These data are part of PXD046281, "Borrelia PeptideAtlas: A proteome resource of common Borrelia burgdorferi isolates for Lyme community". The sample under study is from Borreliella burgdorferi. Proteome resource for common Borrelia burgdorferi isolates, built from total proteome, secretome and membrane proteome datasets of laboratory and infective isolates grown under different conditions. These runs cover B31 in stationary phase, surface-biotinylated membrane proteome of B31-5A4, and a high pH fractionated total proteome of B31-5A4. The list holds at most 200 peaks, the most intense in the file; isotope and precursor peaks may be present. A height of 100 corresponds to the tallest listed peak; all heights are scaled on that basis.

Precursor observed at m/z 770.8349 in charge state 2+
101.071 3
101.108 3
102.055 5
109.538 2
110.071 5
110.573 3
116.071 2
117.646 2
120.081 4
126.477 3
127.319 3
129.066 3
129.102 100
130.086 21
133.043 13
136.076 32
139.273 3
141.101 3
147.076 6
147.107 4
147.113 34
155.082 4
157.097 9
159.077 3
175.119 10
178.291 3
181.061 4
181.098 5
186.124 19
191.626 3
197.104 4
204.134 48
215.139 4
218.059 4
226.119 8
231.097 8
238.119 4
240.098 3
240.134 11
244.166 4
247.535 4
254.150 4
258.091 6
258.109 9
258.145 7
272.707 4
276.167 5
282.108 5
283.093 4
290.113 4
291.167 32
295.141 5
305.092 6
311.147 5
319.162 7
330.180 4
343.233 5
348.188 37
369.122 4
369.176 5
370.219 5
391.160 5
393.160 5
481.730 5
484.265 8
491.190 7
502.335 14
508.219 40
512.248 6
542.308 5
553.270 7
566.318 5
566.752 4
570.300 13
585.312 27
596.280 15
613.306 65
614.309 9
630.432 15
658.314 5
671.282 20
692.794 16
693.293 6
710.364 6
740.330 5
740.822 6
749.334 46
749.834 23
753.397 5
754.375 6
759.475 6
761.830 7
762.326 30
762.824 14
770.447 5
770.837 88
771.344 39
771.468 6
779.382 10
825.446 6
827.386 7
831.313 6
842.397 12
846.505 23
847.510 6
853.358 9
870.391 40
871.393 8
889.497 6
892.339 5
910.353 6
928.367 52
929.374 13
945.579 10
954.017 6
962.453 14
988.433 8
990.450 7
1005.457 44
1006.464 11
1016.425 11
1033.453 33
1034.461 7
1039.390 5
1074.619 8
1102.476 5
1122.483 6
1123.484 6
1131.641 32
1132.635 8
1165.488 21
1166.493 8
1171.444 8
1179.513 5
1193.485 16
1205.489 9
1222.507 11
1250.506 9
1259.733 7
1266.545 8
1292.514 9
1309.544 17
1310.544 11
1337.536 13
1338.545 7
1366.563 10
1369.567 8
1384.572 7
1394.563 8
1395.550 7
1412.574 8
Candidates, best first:
1) [Acetyl]-IGRN[Deamidated]EPC[Carbamidomethyl]YC[Carbamidomethyl]GSGK (confidence 90%)
Elemental formula: C62H97N19O23S2; Error: +6.9 ppm; Explained intensity: 63%; Bonds covered: 9 of 12; Precursor neutral mass: 1539.655 Da; Order taken from the database: I1-N4
Fragment matches: 101.108 Imm-K; 102.055 Imm-E; 129.102 y1-H2O; 130.086 y1-NH3; 133.043 Imm-C(cam); 136.076 Imm-Y; 147.113 y1; 186.124 y2-H2O; 204.134 y2; 218.059 int. C[Carbamidomethyl]G; 258.091 int. PC[Carbamidomethyl]; 291.167 y3; 305.092 int. C[Carbamidomethyl]GS; 330.180 y4-H2O; 348.188 y4; 484.265 b4; 491.190 y5-NH3; 508.219 y5; 585.312 a5; 596.280 b5-NH3; 613.306 b5; 614.309 b5 iso1; 671.282 y6; 710.364 b6; 761.830 p-H2O 2+; 762.326 p-NH3 2+; 762.824 p-NH3 2+ iso1; 770.837 p 2+; 771.344 p 2+ iso1; 831.313 y7; 842.397 a7; 853.358 b7-NH3; 870.391 b7; 871.393 b7 iso1; 910.353 y8-H2O; 928.367 y8; 929.374 y8 iso1; 1005.457 a8; 1006.464 a8 iso1; 1016.425 b8-NH3; 1033.453 b8; 1034.461 b8 iso1; 1039.390 y9-H2O; 1165.488 a9; 1166.493 a9 iso1; 1193.485 b9; 1222.507 a10; 1250.506 b10; 1309.544 a11; 1310.544 a11 iso1; 1337.536 b11; 1338.545 b11 iso1; 1366.563 a12; 1394.563 b12; 1395.550 b12 iso1